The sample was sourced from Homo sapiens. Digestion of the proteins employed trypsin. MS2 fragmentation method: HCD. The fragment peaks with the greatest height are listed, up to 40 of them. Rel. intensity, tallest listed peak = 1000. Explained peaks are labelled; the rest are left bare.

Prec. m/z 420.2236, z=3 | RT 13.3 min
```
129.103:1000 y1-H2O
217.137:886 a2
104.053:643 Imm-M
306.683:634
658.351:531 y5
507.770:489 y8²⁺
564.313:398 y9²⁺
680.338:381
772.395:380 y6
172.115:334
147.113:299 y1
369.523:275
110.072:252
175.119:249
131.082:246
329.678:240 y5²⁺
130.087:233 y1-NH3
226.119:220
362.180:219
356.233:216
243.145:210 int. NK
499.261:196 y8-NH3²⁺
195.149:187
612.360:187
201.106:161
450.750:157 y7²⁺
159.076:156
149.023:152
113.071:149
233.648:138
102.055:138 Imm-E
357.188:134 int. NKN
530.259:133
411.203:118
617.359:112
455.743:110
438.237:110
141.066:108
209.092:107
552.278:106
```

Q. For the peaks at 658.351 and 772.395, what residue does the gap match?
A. Between the peaks lies a gap of 114.044, matching asparagine (N), for which the residue mass is 114.043.

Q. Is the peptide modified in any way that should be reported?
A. Nope.

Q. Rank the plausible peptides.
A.
* MINKNPEREK (prob. 0.99)

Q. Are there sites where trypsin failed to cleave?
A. 2 skipped, after K4 and R8.

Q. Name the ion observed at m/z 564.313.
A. Identity of m/z 564.313: y9²⁺ - the last 9 residues (INKNPEREK), charge 2+.

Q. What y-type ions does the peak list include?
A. y1, y5, y6, y7, y8 and y9.

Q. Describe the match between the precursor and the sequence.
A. Expected m/z 420.2239; deviation -0.8 ppm.